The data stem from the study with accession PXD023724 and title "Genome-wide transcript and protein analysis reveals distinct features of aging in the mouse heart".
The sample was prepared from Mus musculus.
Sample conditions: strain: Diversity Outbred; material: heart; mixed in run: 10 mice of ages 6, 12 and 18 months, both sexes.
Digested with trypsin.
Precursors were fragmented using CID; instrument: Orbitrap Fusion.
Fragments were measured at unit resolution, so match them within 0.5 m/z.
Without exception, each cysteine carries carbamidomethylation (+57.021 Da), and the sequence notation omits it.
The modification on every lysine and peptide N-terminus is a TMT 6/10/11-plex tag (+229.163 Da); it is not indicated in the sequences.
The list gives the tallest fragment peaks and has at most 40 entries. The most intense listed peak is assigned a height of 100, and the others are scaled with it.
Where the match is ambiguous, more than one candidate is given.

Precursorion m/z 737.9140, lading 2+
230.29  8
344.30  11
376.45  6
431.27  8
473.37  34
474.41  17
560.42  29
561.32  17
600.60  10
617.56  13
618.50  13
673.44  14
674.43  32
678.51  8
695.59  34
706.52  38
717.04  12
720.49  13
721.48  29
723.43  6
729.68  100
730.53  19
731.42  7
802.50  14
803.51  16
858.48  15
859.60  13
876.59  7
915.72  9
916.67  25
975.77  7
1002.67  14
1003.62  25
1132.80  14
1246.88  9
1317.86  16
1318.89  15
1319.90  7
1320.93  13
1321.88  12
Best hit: NSELGQGSPK
Match confidence: 0.99
Runners-up: none
Molecular formula: C57[13C]8H109N15[15N]2O21 | Monoisotopic mass: 1473.8193 Da | Cleavages seen: 6 of 9 | Source protein: Microtubule-associated protein (Map4, A0A0G2JFH2) | Location: 587-596 | Organism: Mus musculus | Precursor neutral mass: 1473.813 Da
Peak annotations:
- y1+, 376.45
- y2+, 473.37
- y4+, 617.56
- y6+, 802.50
- b1+, 344.30
- b2+, 431.27
- b4+, 673.44
- b6+, 858.48
- b8+, 1002.67
- y3+ or b3+, 560.42
- y7+ or b7+, 915.72